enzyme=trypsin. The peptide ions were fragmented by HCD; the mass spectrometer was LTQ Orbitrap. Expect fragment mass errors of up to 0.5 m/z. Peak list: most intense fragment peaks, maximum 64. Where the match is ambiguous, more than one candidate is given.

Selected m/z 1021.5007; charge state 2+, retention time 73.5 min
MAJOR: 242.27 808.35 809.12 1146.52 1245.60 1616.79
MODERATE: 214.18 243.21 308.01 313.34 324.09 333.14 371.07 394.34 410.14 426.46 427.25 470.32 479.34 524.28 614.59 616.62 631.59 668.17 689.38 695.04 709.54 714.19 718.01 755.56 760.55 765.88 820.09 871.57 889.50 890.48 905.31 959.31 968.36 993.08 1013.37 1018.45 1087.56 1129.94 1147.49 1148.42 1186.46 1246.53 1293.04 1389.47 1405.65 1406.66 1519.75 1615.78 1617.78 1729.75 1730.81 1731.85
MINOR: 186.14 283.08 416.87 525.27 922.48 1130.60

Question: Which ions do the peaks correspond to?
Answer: 1146.52 is y10, 242.27 is b2, 1245.60 is y11, 808.35 is y14(2+), 1246.53 is y11 13C, 1147.49 is y10 13C, 1615.78 is y14, 313.34 is b3, 760.55 is y7, 1405.65 is y12, 333.14 is y3, 427.25 is b4, 524.28 is b5, 889.50 is y8, 1018.45 is y9, 1729.75 is y15, 1730.81 is y15 13C, 410.14 is b4-NH3, 214.18 is a2, 525.27 is b5 13C

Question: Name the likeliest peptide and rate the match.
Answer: LQANPLC(cam)VQEEEQGLASR
Posterior probability: 0.99

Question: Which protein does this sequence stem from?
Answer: Phosphoribosylformylglycinamidine synthase (pfas, Q5TZ72), residues 1010 to 1027.